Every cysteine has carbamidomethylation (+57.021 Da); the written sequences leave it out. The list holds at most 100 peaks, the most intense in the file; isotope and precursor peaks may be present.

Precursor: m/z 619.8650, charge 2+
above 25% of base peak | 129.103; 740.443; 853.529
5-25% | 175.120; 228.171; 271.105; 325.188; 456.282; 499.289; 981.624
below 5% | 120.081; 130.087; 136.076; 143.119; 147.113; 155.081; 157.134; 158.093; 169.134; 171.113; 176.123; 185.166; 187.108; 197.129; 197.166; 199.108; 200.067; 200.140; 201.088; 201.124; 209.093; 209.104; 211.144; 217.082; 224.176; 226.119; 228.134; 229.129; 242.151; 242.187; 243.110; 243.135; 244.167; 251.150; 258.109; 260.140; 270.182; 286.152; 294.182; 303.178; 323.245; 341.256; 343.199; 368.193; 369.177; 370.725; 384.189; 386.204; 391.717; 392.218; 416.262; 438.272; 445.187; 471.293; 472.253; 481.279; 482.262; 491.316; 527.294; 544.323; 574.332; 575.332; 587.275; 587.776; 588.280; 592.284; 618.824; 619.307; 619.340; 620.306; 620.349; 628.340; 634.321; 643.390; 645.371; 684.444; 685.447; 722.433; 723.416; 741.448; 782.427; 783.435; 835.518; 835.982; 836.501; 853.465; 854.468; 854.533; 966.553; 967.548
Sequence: (carb)-DVKLPVQLQR
Estimated probability: 99%
Not ruled out: none in contention
Chemical formula: C54H95N17O16
Monoisotopic mass: 1237.7143 Da
Mass error: +0.9 ppm
Bond coverage: 8 of 9
Source protein: Stomatin (STOM, P27105)
Position in protein: 196-205
Protein's organism: Homo sapiens
Order not shown by the fragments: D1-V2
Peaks accounted for: y1-NH3 at 158.093; PV-CO internal at 169.134; y1 at 175.120; y1 isotope at 176.123; PV internal at 197.129; VQ-CO internal at 200.140; LP internal at 211.144; VQ internal at 228.134; VK internal at 228.171; QL internal at 242.151; KL internal at 242.187; b2 at 258.109; y2-NH3 at 286.152; y2 at 303.178; PVQ internal at 325.188; VKL internal at 341.256; b3-H2O at 368.193; b3-NH3 at 369.177; y6²⁺ at 370.725; b3 at 386.204; y3 at 416.262; LPVQ internal at 438.272; a4 at 471.293; b4-H2O at 481.279; b4-NH3 at 482.262; y8²⁺ at 491.316; b4 at 499.289; y4-NH3 at 527.294; y4 at 544.323; y5 at 643.390; y6-NH3 at 723.416; y6 at 740.443; y6 isotope at 741.448; y7-NH3 at 836.501; y7 at 853.529; y7 isotope at 854.533; y8 at 981.624

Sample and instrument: This sample is of Homo sapiens origin. Experimental condition: clinical group: histologically normal; time: fetal; material: heart; extract: basic reversed-phase peptide fractionation; method: basic reversed-phase fractionation, LTQ Orbitrap Elite; fraction: 05. The digesting enzyme was trypsin. The spectra were recorded with HCD fragmentation.